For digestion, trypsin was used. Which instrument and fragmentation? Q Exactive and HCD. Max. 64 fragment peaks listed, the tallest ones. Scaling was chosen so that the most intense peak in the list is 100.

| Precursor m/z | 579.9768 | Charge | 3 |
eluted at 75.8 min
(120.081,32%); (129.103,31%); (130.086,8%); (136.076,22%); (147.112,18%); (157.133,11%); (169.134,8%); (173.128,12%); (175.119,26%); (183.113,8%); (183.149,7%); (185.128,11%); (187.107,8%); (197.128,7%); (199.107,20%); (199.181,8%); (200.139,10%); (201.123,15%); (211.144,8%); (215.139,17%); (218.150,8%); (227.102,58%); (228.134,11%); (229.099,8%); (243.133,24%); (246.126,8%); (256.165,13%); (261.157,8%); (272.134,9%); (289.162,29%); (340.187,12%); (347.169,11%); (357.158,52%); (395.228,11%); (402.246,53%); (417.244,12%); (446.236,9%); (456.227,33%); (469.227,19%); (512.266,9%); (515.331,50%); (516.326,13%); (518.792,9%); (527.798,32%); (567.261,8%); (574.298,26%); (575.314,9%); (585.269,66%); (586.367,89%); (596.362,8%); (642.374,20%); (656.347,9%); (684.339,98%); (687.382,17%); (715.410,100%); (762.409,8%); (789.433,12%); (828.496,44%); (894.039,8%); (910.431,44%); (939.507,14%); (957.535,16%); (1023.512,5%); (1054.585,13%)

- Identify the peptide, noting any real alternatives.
  PMQVEVPEIEALLNR (0.99)

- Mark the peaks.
  - y6, 715.410
- b6, 684.339
- y5, 586.367
- b5, 585.269
- int. PE, 227.102
- y3, 402.246
- b3, 357.158
- y4, 515.331
- y7, 828.496
- b8, 910.431
- b4, 456.227
- y9++, 527.798
- y2, 289.162
- parent-NH3+++, 574.298
- y1, 175.119
- int. EI, 243.133
- int. PE-CO, 199.107
- int. PEIE, 469.227
- int. EI-CO, 215.139
- y8, 957.535
- y9, 1054.585
- int. PEI, 340.187
- int. QV, 228.134
- int. AL-CO, 157.133
- int. AL, 185.128
- int. QV-CO, 200.139
- a6, 656.347
- y2-NH3, 272.134
- y9-H2O++, 518.792
- int. VP-CO, 169.134
- b2, 229.099
- b5-H2O, 567.261
- int. VP, 197.128
- b9, 1023.512

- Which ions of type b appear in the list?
  b2, b3, b4, b5, b6, b8 and b9.

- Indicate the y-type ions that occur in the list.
  y1, y2, y3, y4, y5, y6, y7, y8 and y9.